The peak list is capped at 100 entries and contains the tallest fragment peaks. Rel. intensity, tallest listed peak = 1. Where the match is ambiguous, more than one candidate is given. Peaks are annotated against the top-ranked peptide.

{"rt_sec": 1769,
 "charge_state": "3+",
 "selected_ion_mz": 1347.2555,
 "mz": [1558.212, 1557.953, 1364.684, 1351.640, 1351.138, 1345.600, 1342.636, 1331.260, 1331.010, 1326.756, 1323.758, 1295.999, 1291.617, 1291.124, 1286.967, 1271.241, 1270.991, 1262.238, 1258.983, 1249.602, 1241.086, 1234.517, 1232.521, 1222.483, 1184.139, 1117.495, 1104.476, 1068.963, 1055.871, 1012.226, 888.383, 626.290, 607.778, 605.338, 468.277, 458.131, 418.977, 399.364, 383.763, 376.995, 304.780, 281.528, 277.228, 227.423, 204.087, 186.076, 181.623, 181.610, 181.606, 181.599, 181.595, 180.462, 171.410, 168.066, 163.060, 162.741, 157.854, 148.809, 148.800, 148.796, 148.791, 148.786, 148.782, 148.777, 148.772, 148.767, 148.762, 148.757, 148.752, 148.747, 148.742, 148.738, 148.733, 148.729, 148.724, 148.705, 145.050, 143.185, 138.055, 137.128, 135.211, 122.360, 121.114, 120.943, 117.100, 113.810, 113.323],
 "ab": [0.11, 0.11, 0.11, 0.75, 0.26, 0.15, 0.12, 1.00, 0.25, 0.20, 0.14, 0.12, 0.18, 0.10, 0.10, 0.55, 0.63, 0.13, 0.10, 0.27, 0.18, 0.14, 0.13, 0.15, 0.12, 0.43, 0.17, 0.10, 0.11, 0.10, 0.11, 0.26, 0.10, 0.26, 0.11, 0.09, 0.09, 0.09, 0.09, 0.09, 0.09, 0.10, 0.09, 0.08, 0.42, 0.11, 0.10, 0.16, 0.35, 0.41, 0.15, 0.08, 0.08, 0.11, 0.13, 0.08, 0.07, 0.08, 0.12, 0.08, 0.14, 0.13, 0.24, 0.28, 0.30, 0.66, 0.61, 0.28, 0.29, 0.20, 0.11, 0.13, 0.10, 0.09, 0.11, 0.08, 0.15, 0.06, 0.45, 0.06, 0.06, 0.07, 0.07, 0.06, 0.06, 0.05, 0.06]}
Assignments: 138.055 (oxonium HexNAc fragment), 168.066 (oxonium HexNAc-2H2O), 186.076 (oxonium HexNAc-H2O), 204.087 (oxonium HexNAc), 468.277 (b(1)), 605.338 (b(2)), 626.290 (y(5)), 888.383 (y(7)), 1117.495 (y(10)), 1232.521 (y(11)), 1249.602 (Y0²⁺), 1345.600 (y(12)), 1351.138 (Y1²⁺), 1351.640 (Y1²⁺ isotope), 1364.684 (b(9)-NH3)
Proposed sequence: (+304.21)-YHYNGTLLDGTAFDNSYSR, glycosylated (about 1541 Da of glycan, composition uncertain), taking the precursor as the M+1 isotope peak 0.90
Measured neutral mass: 4038.745 Da

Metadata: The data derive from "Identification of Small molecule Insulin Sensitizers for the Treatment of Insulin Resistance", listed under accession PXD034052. Material from Mus musculus was analysed. The sample: multiplex: pooled TMTpro-16plex channels of mixed experimental conditions. Proteolysis was carried out with trypsin. The instrument was Orbitrap Eclipse, and the fragmentation method was HCD.